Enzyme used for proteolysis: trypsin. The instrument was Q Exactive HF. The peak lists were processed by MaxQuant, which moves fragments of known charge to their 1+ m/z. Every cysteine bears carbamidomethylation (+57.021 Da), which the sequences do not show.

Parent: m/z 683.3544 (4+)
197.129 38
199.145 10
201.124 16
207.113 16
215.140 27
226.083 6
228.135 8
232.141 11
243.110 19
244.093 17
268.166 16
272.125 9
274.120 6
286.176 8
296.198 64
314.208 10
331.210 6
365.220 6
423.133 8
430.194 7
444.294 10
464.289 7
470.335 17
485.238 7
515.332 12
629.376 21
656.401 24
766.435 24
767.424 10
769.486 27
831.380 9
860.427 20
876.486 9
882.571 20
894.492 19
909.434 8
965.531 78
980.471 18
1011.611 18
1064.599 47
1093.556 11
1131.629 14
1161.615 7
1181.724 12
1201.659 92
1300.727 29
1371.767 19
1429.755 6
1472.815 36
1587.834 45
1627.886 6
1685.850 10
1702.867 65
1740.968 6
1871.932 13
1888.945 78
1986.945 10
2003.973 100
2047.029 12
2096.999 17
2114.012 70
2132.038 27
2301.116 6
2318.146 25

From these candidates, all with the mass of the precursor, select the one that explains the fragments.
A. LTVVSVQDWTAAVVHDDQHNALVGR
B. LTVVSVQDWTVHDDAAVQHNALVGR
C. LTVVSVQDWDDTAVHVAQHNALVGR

C.

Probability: 0.99
Peaks accounted for: 232.141 = y2 | 331.210 = y3 | 444.294 = y4 | 515.332 = y5 | 629.376 = y6 | 766.435 = y7 | 894.492 = y8 | 965.531 = y9 | 1064.599 = y10 | 1201.659 = y11 | 1300.727 = y12 | 1371.767 = y13 | 1472.815 = y14 | 1587.834 = y15 | 1702.867 = y16 | 1888.945 = y17 | 2003.973 = y18 | 2132.038 = y19 | 2318.146 = y21 | 215.140 = b2 | 314.208 = b3 | 1685.850 = y16-NH3 | 1871.932 = y17-NH3 | 1986.945 = y18-NH3 | 2114.012 = y19-H2O | 2301.116 = y21-NH3 | 197.129 = b2-H2O | 296.198 = b3-H2O | 199.145 = VV internal | 201.124 = TV internal | 228.135 = VQ internal | 244.093 = QD internal | 268.166 = VVS-H2O internal | 286.176 = VVS internal | 430.194 = SVQD internal